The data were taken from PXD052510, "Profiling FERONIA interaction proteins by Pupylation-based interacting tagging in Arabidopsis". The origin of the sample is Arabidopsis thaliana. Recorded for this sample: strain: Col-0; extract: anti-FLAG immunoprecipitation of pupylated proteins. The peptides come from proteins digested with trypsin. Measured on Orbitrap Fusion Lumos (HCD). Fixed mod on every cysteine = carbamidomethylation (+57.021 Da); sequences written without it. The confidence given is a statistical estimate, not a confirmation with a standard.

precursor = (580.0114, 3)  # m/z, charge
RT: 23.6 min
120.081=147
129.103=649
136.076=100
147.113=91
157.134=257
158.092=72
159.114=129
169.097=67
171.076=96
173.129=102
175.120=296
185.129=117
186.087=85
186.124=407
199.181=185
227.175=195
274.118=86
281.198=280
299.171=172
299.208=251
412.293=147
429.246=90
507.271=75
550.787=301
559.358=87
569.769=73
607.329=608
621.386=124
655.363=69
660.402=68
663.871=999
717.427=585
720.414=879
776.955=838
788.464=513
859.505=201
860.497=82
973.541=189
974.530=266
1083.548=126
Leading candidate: GKLILISTNCPPLRR
P(correct): 0.99
Molecular formula: C76H136N24O20S; Monoisotopic mass: 1737.0083 Da; Precursor error: +2.3 ppm; Share of listed intensity explained: 59%; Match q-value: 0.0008; Protein match: Large ribosomal subunit protein eL30y (RPL30B, Q8VZ19); Position in protein: 43-57; Organism: Arabidopsis thaliana
Interpreted peaks:
120.081=147 "?"
129.103=649 "?"
136.076=100 "?"
147.113=91 "?"
157.134=257 "?"
158.092=72 "y1-NH3+"
159.114=129 "?"
169.097=67 "b2-NH3+"
171.076=96 "?"
173.129=102 "?"
175.120=296 "y1+"
185.129=117 "?"
186.087=85 "?"
186.124=407 "b2+"
199.181=185 "internal-LI-CO"
227.175=195 "internal-LI"
274.118=86 "?"
281.198=280 "b3-H2O+"
299.171=172 "?"
299.208=251 "b3+"
412.293=147 "b4+"
429.246=90 "?"
507.271=75 "y8++"
550.787=301 "y9++"
559.358=87 "?"
569.769=73 "?"
607.329=608 "y10++"
621.386=124 "y5-NH3+"
655.363=69 "y11-NH3++"
660.402=68 "?"
663.871=999 "y11++"
717.427=585 "?"
720.414=879 "y12++"
776.955=838 "y13++"
788.464=513 "?"
859.505=201 "?"
860.497=82 "?"
973.541=189 "?"
974.530=266 "?"
1083.548=126 "y9-NH3+"
Likely interfering peptide: ALNAAGTSAILR (2+, m/z 579.34): b2+ at 185.129; b3+ at 299.171; y5+ at 559.358; y6+ at 660.402; y7+ at 717.427; y8+ at 788.464; y9+ at 859.505; y10+ at 973.541